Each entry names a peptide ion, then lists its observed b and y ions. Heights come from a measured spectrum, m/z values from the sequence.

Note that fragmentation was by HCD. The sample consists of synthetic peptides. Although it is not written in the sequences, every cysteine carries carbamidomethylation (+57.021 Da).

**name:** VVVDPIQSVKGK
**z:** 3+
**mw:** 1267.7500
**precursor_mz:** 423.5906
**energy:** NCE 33
ProductMz|Int.|ion
971.552|12|y9+
856.525|42|y8+
759.472|29|y7+
646.388|74|y6+
535.814|2|y10++
518.330|49|y5+
510.292|5|b5+
486.280|18|y9++
431.298|12|y4+
428.766|100|y8++
413.239|7|b4+
380.240|6|y7++
332.229|30|y3+
323.698|2|y6++
298.213|1|b3+
204.134|22|y2+
199.144|55|b2+
147.113|5|y1+

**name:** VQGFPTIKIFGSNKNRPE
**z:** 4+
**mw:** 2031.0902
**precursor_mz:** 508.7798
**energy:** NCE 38
ProductMz|Int.|ion
1289.696|14|y11+
1161.601|46|y10+
1048.517|100|y9+
901.449|72|y8+
844.427|19|y7+
800.944|45|y14++
757.395|29|y6+
752.418|32|y13++
743.409|6|b7+
701.894|43|y12++
645.352|76|y11++
643.352|28|y5+
581.304|37|y10++
534.298|63|y14+++
524.762|38|y9++
515.257|65|y4+
501.947|12|y13+++
451.228|21|y8++
422.717|9|y7++
401.214|21|y3+
379.201|8|y6++
322.180|14|y5++
285.156|7|b3+
282.147|5|y7+++
245.113|40|y2+
228.134|47|b2+
148.060|55|y1+

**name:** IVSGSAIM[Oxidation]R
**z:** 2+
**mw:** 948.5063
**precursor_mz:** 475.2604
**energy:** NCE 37
ProductMz|Int.|ion
836.429|14|y8+
737.361|100|y7+
650.329|23|y6+
593.308|9|y5+
506.276|9|y4+
435.238|14|y3+
322.154|9|y2+
300.192|5|b3+
213.160|82|b2+
175.119|41|y1+

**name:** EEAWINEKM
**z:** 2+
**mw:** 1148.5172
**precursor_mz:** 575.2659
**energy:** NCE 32
ProductMz|Int.|ion
891.439|34|y7+
820.402|38|y6+
634.323|100|y5+
521.239|98|y4+
516.209|6|b4+
410.705|4|y6++
407.196|25|y3+
330.130|18|b3+
278.153|63|y2+
261.123|16|y4++
259.092|54|b2+
150.058|14|y1+